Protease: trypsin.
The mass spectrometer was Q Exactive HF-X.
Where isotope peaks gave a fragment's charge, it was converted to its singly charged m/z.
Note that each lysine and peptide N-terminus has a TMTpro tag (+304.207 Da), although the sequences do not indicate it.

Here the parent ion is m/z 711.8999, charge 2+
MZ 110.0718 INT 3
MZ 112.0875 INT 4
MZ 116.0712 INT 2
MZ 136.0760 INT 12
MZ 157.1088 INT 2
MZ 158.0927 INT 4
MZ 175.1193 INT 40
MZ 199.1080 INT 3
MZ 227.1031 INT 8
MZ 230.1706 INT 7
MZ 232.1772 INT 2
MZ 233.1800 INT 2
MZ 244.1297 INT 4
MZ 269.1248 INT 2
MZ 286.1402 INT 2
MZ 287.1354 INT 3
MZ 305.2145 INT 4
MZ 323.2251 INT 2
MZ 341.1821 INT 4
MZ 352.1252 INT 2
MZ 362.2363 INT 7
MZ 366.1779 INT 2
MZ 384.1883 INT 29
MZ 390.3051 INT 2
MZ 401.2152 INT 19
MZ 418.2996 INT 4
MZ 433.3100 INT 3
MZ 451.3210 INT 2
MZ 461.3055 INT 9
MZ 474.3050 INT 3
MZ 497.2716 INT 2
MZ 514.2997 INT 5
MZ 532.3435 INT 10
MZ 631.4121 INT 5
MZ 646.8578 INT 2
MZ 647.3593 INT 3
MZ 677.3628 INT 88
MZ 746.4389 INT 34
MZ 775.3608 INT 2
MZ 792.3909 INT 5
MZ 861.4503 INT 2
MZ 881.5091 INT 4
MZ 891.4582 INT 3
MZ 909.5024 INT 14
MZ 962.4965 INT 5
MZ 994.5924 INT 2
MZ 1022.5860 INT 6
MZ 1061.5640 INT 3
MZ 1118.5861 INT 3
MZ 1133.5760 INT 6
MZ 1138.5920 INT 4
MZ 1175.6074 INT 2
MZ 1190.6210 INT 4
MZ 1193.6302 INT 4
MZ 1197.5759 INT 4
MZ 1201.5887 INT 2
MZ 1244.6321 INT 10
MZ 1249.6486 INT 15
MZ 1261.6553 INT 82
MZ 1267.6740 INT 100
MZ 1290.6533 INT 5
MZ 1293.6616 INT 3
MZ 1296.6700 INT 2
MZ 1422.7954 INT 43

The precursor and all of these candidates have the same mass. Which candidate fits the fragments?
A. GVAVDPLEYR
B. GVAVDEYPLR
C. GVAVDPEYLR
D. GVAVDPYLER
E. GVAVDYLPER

The answer is E, GVAVDYLPER.

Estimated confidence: confident, 99%
Annotated peaks:
175.1193  y(1)
401.2152  y(3)
514.2997  y(4)
677.3628  y(5)
792.3909  y(6)
891.4582  y(7)
962.4965  y(8)
1061.5640  y(9)
362.2363  b(1)
461.3055  b(2)
532.3435  b(3)
631.4121  b(4)
746.4389  b(5)
909.5024  b(6)
1022.5860  b(7)
157.1088  y(1)-H2O
158.0927  y(1)-NH3
287.1354  y(2)-NH3
384.1883  y(3)-NH3
497.2716  y(4)-NH3
775.3608  y(6)-NH3
433.3100  a(2)
881.5091  a(6)
994.5924  a(7)
1422.7954  p
199.1080  PE-CO internal
227.1031  PE internal
286.1402  AVD internal
112.0875  imm(R-NH3)
136.0760  imm(Y)
305.2145  tag ion